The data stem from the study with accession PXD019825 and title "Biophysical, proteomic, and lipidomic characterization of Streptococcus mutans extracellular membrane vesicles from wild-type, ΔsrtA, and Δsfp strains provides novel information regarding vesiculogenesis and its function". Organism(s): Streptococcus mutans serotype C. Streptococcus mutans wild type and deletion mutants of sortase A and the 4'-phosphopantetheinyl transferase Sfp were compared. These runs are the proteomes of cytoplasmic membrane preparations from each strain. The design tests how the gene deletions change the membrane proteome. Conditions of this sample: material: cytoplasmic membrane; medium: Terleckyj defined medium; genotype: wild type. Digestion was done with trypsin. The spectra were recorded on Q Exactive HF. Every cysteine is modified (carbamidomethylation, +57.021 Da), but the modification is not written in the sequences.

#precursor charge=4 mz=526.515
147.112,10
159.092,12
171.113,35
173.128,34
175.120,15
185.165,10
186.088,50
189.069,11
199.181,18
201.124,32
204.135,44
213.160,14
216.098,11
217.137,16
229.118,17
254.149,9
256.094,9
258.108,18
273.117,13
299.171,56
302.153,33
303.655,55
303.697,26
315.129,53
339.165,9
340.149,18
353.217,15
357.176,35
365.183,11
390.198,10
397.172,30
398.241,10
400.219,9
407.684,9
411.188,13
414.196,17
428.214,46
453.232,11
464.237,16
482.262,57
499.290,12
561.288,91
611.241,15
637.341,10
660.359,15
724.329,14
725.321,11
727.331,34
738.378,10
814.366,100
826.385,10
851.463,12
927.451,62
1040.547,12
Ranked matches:
1. KMMGLVSQGMILSAEHADGK | 90%
Modified residues: none
Matched intensity: 34%
Source protein: Methionine--tRNA ligase (metG, A0AAX1K2M5)
Protein positions: 633-652
Organism: Streptococcus mutans
Measured neutral mass: 2102.031 Da
Stretches of unproven order: K1-L5, S7-M10, A14-H16, A17-D18
Peaks accounted for:
  814.366 y8
  561.288 b5
  927.451 y9
  204.135 y2
  727.331 y7
  302.153 internal MGL
  464.237 y9 2+
  660.359 b6
  273.117 internal SQG
  1040.547 y10
  390.198 y4
  147.112 y1
  407.684 y8 2+